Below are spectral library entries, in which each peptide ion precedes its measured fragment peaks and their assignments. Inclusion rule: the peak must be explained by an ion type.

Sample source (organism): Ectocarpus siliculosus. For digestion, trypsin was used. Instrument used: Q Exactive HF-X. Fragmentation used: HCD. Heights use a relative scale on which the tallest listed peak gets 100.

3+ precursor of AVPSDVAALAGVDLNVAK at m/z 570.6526
143.118   100 "a2"
815.463   82 "y8"
541.261   82 "internal-PSDVAA"
659.373   58 "y6"
300.119   49 "internal-PSD"
886.499   46 "y9"
171.113   44 "b2"
228.135   40 "internal-AGV"
129.103   35 "y1-H2O"
399.188   31 "internal-VPSD"
470.224   28 "b5"
147.113   22 "y1"
544.346   20 "y5"
442.231   17 "a5"
343.161   16 "internal-DLN"
758.438   16 "y7"
218.150   15 "y2"
431.263   15 "y4"
201.124   13 "y2-NH3"
327.201   12 "internal-LNV"
130.086   12 "y1-NH3"
999.589   11 "y10"
1141.655   10 "y12"
ID confidence: near certain

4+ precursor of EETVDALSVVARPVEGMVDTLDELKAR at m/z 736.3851
1093.085   100 "y20^2"
1060.561   61 "y9"
1000.033   61 "y18^2"
731.403   57 "y6"
342.129   52 "b3-H2O"
231.097   40 "a2"
1049.568   38 "y19^2"
945.535   31 "y8"
729.057   31 "y20^3"
950.501   30 "y17^2"
259.092   29 "b2"
316.150   28 "internal-TVD"
241.082   27 "b2-H2O"
844.489   26 "y7"
616.377   25 "y5"
828.773   24 "y23^3"
441.196   24 "b4-H2O"
1242.658   22 "y23^2"
766.754   21 "y21^3"
1159.627   21 "y10"
556.224   21 "b5-H2O"
387.187   19 "internal-TVDA"
473.270   17 "y8^2"
1149.633   16 "y21^2"
300.154   16 "internal-DAL"
627.261   16 "b6-H2O"
286.139   15 "internal-VDA"
360.140   14 "b3"
700.384   13 "y19^3 M+1"
487.333   13 "y4"
790.430   13 "y22^3"
580.316   12 "y10^2"
215.102   11 "internal-VD"
374.251   11 "y3"
530.782   11 "y9^2"
667.023   10 "y18^3"
246.156   10 "y2"
914.976   9 "y16^2"
836.931   9 "y15^2"
700.046   8 "y19^3"
383.192   7 "internal-PVEG"
1084.082   7 "y20-H2O^2"
ID confidence: near certain